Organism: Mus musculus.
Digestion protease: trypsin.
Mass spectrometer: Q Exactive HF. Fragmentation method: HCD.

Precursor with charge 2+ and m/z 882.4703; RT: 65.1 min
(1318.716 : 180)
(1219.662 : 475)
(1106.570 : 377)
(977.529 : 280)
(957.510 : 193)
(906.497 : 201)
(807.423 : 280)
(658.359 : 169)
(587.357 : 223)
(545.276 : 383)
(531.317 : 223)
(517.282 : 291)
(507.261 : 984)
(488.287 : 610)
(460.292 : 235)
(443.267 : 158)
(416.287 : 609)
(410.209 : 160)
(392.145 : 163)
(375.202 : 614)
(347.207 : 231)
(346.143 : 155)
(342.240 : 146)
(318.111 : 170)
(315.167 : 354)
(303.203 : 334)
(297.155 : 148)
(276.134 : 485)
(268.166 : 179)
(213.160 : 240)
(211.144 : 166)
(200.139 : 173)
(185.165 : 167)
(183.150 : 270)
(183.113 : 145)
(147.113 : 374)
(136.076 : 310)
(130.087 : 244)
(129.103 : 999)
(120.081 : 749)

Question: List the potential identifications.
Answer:
* KADMVIEAVFEDLGVK - 99%

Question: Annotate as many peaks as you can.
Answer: 120.081 -> Imm-F | 129.103 -> y1-H2O | 130.087 -> y1-NH3 | 147.113 -> y1 | 183.113 -> b2-NH3 | 185.165 -> VI-CO internal | 200.139 -> b2 | 213.160 -> VI internal | 297.155 -> b3-H2O | 303.203 -> y3 | 315.167 -> b3 | 318.111 -> ADM internal | 346.143 -> DMV internal | 392.145 -> FED internal | 416.287 -> y4 | 517.282 -> a5 | 531.317 -> y5 | 545.276 -> b5 | 658.359 -> b6 | 807.423 -> y7 | 906.497 -> y8 | 957.510 -> b9 | 977.529 -> y9 | 1106.570 -> y10 | 1219.662 -> y11 | 1318.716 -> y12

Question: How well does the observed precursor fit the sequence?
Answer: Expected m/z 882.4660; deviation +4.8 ppm.

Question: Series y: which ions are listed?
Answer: y1, y3, y4, y5, y7, y8, y9, y10, y11 and y12.

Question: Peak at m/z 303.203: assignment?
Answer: At m/z 303.203 the ion is y3, which denotes the last 3 residues (GVK), charge 1+.

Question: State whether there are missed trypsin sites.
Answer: Yes: after K1 (1 in all).